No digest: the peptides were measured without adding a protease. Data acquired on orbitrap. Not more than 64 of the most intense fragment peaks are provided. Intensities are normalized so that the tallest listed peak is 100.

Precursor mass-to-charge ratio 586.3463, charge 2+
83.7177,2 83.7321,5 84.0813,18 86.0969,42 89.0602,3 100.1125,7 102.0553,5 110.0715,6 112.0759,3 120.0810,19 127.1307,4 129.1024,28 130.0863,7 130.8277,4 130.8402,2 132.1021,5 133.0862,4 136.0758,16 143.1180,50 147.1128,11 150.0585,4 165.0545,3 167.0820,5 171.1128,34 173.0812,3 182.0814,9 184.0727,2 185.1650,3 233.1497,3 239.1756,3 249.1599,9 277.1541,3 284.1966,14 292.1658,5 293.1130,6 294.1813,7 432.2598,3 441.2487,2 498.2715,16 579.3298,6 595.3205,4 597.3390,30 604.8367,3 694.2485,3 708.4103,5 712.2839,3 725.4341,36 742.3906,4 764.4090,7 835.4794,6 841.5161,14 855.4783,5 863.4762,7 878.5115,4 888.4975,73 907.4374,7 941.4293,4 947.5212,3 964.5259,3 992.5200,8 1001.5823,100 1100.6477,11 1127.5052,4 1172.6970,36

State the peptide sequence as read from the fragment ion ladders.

In neutral form, the 2+ precursor at m/z 586.3463 has a mass of 1170.678 Da.

y ladder, starting at 19.018 for water plus a proton, read from the C-terminus:
y1 147.1128: +128.0950 = K
y2 294.1813: +147.0685 = F
y3 441.2487: +147.0674 = F
y4 498.2715: +57.0228 = G
y5 597.3390: +99.0675 = V
y6 725.4341: +128.0951 = K
y7 888.4975: +163.0634 = Y
y8 1001.5823: +113.0848 = L/I
y9 1100.6477: +99.0654 = V
What is left from the last y ion to MH+: 71.04 = A

Reading the b ions from the N-terminus, with a proton (1.007) as the start:
b2 171.1128: +170.1055 = perhaps A + V, or G + L/I (order unknown)
b3 284.1966: +113.0838 = L/I
b ion 878.5115: +594.3149 = an unresolved gap
What is left from the last b ion to MH+ less water: 275.16 = perhaps F + K (order unknown)

The matched peptide reads AVLYKVGFFK and has a calculated mass of 1170.680 Da. The steps do not tell L from I, so the letters chosen there are not shown by the ladders.

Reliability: almost certain, 99%
Interpreted peaks: imm K-NH3 = 84.0813; imm L/I = 86.0969; imm F = 120.0810; y1-H2O = 129.1024; y1-NH3 = 130.0863; imm Y = 136.0758; a2 = 143.1180; y1 = 147.1128; b2 = 171.1128; y2-NH3 = 277.1541; b3 = 284.1966; YK internal = 292.1658; y2 = 294.1813; KVGF internal = 432.2598; y3 = 441.2487; y4 = 498.2715; y5 = 597.3390; y6-NH3 = 708.4103; y6 = 725.4341; b8 = 878.5115; y7 = 888.4975; y8 = 1001.5823; y9 = 1100.6477